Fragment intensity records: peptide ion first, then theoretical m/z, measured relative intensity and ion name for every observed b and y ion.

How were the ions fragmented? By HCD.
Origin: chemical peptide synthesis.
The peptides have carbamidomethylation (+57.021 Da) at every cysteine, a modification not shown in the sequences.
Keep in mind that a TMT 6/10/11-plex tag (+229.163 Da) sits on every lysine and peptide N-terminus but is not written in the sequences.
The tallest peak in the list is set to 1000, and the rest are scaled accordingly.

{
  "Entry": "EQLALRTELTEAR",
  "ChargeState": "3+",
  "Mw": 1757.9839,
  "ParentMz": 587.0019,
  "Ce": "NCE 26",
  "moz": [175.119, 246.156, 359.213, 470.793, 476.246, 487.271, 585.838, 589.330, 600.355, 642.380, 671.393, 692.904, 700.896, 718.373, 757.425, 784.477, 792.943, 819.421],
  "h": [70, 540, 20, 60, 10, 20, 70, 50, 20, 30, 50, 60, 40, 20, 1000, 20, 140, 60],
  "annotation": ["y(1)", "y(2)", "b(1)", "b(6)++", "y(4)", "b(2)", "b(8)++", "y(5)", "b(3)", "b(9)++", "b(4)", "b(10)++", "y(12)++", "y(6)", "b(11)++", "b(5)", "b(12)++", "y(7)"]
}

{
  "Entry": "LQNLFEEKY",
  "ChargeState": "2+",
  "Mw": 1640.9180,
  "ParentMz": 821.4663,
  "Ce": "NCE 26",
  "moz": [343.254, 471.313, 539.339, 585.356, 668.382, 698.440, 730.929, 797.424, 845.508, 944.493, 974.551, 1057.577, 1103.593, 1171.620, 1299.678],
  "h": [600, 410, 500, 310, 380, 410, 1000, 320, 280, 480, 350, 90, 340, 330, 460],
  "annotation": ["b(1)", "b(2)", "y(2)", "b(3)", "y(3)", "b(4)", "b(8)++", "y(4)", "b(5)", "y(5)", "b(6)", "y(6)", "b(7)", "y(7)", "y(8)"]
}

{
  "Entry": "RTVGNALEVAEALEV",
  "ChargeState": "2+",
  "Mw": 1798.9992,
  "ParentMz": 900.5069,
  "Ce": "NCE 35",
  "moz": [118.086, 247.129, 360.213, 386.271, 471.290, 535.811, 585.346, 586.387, 620.864, 685.385, 720.904, 757.452, 777.446, 828.489, 841.967, 941.573, 1070.616, 1169.684, 1240.721, 1369.764, 1440.801, 1553.885],
  "h": [10, 30, 10, 20, 120, 660, 490, 10, 500, 1000, 540, 20, 70, 40, 80, 40, 150, 40, 50, 80, 50, 10],
  "annotation": ["y(1)", "y(2)", "y(3)", "b(1)", "b(7)++", "b(8)++", "b(9)++", "b(3)", "b(10)++", "b(11)++", "b(12)++", "b(5)", "b(13)++", "b(6)", "b(14)++", "b(7)", "b(8)", "b(9)", "b(10)", "b(11)", "b(12)", "b(13)"]
}

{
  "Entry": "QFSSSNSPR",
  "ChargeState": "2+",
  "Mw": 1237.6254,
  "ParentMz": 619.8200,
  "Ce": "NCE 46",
  "moz": [175.119, 272.172, 358.229, 473.247, 505.297, 592.329, 647.311, 679.361, 766.393, 880.436, 881.411],
  "h": [811, 648, 1000, 176, 567, 284, 149, 459, 257, 189, 378],
  "annotation": ["y(1)", "y(2)", "b(1)", "y(4)", "b(2)", "b(3)", "y(6)", "b(4)", "b(5)", "b(6)", "y(8)"]
}

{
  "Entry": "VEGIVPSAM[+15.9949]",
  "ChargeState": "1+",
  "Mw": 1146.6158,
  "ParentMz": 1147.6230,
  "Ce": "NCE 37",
  "moz": [166.053, 237.090, 324.122, 329.239, 421.175, 458.281, 515.303, 520.244, 628.387, 727.455, 824.508, 911.540],
  "h": [30, 40, 20, 170, 90, 250, 880, 10, 1000, 400, 10, 30],
  "annotation": ["y(1)", "y(2)", "y(3)", "b(1)", "y(4)", "b(2)", "b(3)", "y(5)", "b(4)", "b(5)", "b(6)", "b(7)"]
}

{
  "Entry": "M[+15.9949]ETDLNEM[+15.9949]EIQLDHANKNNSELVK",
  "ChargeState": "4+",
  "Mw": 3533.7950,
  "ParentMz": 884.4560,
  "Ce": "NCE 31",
  "moz": [376.276, 475.344, 506.248, 571.333, 588.428, 607.296, 647.370, 690.057, 695.427, 717.471, 722.323, 727.751, 752.448, 770.765, 787.967, 804.503, 835.407, 856.496, 862.791, 914.010, 918.546, 949.450, 970.552, 1032.589, 1034.581, 1078.492, 1091.123, 1155.645, 1225.528, 1354.570, 1467.654],
  "h": [370, 210, 80, 160, 210, 60, 40, 80, 160, 150, 510, 100, 440, 30, 660, 180, 560, 1000, 100, 830, 120, 380, 680, 160, 660, 330, 260, 190, 40, 110, 60],
  "annotation": ["y(1)", "y(2)", "b(2)", "y(11)+++", "y(3)", "b(3)", "y(13)+++", "y(14)+++", "y(8)++", "y(4)", "b(4)", "y(15)+++", "y(9)++", "y(16)+++", "y(10)++", "y(5)", "b(5)", "y(11)++", "y(18)+++", "y(12)++", "y(6)", "b(6)", "y(13)++", "y(7)", "y(14)++", "b(7)", "y(15)++", "y(16)++", "b(8)", "b(9)", "b(10)"]
}

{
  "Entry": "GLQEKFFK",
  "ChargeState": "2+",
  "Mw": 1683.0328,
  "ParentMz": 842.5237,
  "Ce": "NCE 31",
  "moz": [287.192, 376.276, 400.276, 507.821, 514.339, 523.344, 528.334, 578.860, 581.355, 642.889, 654.889, 657.377, 670.413, 699.431, 1014.635, 1027.670, 1156.713, 1161.703, 1284.772, 1308.772, 1397.856],
  "h": [270, 1000, 490, 130, 570, 550, 420, 160, 240, 270, 460, 580, 600, 260, 520, 690, 390, 530, 370, 560, 120],
  "annotation": ["b(1)", "y(1)", "b(2)", "b(5)++", "y(4)++", "y(2)", "b(3)", "y(5)++", "b(6)++", "y(6)++", "b(7)++", "b(4)", "y(3)", "y(7)++", "b(5)", "y(4)", "y(5)", "b(6)", "y(6)", "b(7)", "y(7)"]
}